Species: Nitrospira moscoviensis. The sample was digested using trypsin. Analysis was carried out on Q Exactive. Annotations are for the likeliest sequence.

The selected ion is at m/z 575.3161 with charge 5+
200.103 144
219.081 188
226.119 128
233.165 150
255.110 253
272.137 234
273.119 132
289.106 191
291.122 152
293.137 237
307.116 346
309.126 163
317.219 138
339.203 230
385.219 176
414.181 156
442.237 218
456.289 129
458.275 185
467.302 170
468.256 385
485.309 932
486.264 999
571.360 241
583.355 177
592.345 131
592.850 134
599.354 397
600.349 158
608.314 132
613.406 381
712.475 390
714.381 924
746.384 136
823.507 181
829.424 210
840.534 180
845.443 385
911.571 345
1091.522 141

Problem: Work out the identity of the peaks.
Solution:
ion	m/z
y3	317.219
y5	485.309
y6	613.406
y7	712.475
y8	840.534
y9	911.571
y9++	456.289
y12++	592.345
b2	272.137
b3	385.219
b5	599.354
b6	714.381
b10++	608.314
b14++	845.443
y8-NH3	823.507
b2-NH3	255.110
b4-H2O	468.256
a5	571.360
QA internal	200.103
PAG internal	226.119
SGQ internal	273.119
PAGL internal	339.203
y12++ isotope	592.850

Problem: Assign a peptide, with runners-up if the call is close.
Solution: DRLTIN[Deamidated]MVDRVLFDSGQAQVKPAGLK
Certainty: fairly confident